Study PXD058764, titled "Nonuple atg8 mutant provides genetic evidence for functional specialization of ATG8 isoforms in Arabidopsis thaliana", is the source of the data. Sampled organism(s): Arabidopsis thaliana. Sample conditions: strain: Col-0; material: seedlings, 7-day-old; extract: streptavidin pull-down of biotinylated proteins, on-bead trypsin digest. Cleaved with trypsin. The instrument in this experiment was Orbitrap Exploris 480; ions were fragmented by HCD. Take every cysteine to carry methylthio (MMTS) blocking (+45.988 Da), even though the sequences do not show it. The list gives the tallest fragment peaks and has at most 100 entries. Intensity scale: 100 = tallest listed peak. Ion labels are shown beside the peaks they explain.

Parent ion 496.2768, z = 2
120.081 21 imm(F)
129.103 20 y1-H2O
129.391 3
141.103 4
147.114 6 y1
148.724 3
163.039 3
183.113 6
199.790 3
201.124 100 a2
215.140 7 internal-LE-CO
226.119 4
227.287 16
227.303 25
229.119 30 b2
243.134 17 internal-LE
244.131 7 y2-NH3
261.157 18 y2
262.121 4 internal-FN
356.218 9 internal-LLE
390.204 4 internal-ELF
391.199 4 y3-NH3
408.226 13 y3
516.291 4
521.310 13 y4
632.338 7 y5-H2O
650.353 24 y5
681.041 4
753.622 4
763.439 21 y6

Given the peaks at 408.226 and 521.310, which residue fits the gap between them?
A difference of 113.084 is observed; it matches leucine or isoleucine (L/I), residue mass 113.084.

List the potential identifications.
{"DLLELFNK": "very strong"}